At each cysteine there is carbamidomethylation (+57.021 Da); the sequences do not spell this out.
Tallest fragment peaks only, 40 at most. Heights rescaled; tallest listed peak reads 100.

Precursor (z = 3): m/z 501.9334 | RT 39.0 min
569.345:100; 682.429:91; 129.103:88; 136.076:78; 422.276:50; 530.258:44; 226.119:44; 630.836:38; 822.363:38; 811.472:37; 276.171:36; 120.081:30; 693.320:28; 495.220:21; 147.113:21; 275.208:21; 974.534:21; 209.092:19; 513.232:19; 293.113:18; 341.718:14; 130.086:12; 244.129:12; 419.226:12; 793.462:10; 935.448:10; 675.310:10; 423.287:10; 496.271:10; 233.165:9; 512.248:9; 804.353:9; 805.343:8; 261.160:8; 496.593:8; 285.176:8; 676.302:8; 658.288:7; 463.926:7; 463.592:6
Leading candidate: DKGTQYELFFKK, 99%
Modifications: none
Molecular formula: C71H106N16O20
Theoretical neutral mass: 1502.7769 Da
From protein: Chondroitin sulfate N-acetylgalactosaminyltransferase 2 (CSGALNACT2, Q8N6G5)
Residues: 228-239
Protein's organism: Homo sapiens
Precursor neutral mass: 1502.778 Da
Order not fixed by the main ion series: G3-Q5
Fragment assignments: F immonium = 120.081 | y1-H2O = 129.103 | y1-NH3 = 130.086 | Y immonium = 136.076 | y1 = 147.113 | b2-H2O = 226.119 | internal LF-CO = 233.165 | b2 = 244.129 | internal LF = 261.160 | y2 = 275.208 | internal FK = 276.171 | y4++ = 285.176 | internal YE = 293.113 | y5++ = 341.718 | y3 = 422.276 | y11+++ = 463.592 | y11+++ iso1 = 463.926 | b5-H2O = 512.248 | b5-NH3 = 513.232 | b5 = 530.258 | y4 = 569.345 | y10++ = 630.836 | b6-H2O = 675.310 | y5 = 682.429 | b6 = 693.320 | y6-H2O = 793.462 | b7-H2O = 804.353 | b7-NH3 = 805.343 | y6 = 811.472 | b7 = 822.363 | b8 = 935.448 | y7 = 974.534

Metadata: The sample was taken from Homo sapiens. The sample was digested using trypsin. Acquired with HCD fragmentation.